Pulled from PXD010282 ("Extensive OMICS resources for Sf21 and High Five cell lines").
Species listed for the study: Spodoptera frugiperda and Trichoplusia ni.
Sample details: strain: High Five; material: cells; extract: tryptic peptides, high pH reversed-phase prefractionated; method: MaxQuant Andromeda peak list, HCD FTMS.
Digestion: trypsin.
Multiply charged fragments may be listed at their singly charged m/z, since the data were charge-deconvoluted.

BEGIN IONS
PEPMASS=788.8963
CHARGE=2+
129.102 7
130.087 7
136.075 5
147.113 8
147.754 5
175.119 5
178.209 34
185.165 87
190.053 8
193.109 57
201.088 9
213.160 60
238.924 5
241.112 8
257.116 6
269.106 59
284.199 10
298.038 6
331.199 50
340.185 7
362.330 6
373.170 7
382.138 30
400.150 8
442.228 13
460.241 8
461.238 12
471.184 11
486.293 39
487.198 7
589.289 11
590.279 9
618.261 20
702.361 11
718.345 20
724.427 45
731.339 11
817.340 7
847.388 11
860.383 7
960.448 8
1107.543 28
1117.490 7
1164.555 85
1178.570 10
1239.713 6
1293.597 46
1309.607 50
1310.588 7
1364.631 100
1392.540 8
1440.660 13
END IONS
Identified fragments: y1-H2O 129.102, y1-NH3 130.087, y1 147.113, a2 185.165, int. AE 201.088, b2 213.160, b3 284.199, y3 331.199, y4-H2O 442.228, y4 460.241, y5 589.289, y6 702.361, y10 1107.543, y11 1164.555, y12 1293.597, y13 1364.631
Peptide matches:
  IVAEGGNFSLEEPSK, confident, 99%
PTMs: none; Chemical formula: C69H109N17O25; Calculated mass: 1575.7781 Da; Mass error: -0.0 ppm; Intensity explained: 49%; Precursor neutral mass: 1575.778 Da